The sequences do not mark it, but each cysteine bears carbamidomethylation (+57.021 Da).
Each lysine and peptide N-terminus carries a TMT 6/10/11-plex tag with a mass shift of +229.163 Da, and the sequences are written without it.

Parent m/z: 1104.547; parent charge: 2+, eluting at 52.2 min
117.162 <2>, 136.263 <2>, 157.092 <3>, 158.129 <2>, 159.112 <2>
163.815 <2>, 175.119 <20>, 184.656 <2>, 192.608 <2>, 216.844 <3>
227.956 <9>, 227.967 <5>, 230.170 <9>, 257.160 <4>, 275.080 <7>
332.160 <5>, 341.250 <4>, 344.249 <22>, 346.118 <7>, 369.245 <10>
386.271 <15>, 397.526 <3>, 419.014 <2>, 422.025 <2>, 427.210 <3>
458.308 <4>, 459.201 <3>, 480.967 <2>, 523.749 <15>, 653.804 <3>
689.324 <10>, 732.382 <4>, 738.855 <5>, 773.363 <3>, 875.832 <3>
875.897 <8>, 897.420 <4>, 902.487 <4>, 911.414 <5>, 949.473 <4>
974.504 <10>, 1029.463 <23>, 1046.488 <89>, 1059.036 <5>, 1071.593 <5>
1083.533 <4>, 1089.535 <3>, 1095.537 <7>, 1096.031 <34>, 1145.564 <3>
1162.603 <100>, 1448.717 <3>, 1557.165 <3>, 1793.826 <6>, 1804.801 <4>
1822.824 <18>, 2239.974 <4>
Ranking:
1. RPSSNCDPYAVCNAIVR: 0.99
Modified residues: only the fixed ones
Elemental formula: C89[13C]4H151N28[15N]O29S2
Matched intensity: 71%
Protein match: Glutamine synthetase 1, mitochondrial (Gs1, P20477)
Taxon: Drosophila melanogaster
Measured neutral mass: 2207.079 Da
Order not shown by the fragments: P2-D7, P8-Y9, C12-N13, I15-V16
Identified fragments: {"1162.603": "y(10)", "1046.488": "b(7)", "1096.031": "p-NH3++", "1029.463": "b(7)-NH3", "175.119": "y(1)", "1822.824": "y(16)", "386.271": "b(1)", "689.324": "b(10)++", "230.170": "intact tag", "875.897": "b(13)++", "1095.537": "p-H2O++", "346.118": "internal CNA", "275.080": "internal NC", "911.414": "b(14)++", "738.855": "b(11)++", "332.160": "internal PYA", "732.382": "y(6)", "902.487": "y(8)", "1804.801": "b(14)-NH3", "257.160": "y(2)-NH3", "458.308": "y(4)", "653.804": "b(9)++", "459.201": "internal CNAI"}

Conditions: The biological source of the sample is Drosophila melanogaster. Recorded for this sample: material: embryos; time: 18-24 h after egg laying; extract: anti-HA immunoprecipitation; mixed conditions: BRWD3-HA IP and Oregon-R control IP, 3 replicates each. Enzyme: trypsin. Acquisition details: instrument Orbitrap Fusion, fragmentation HCD.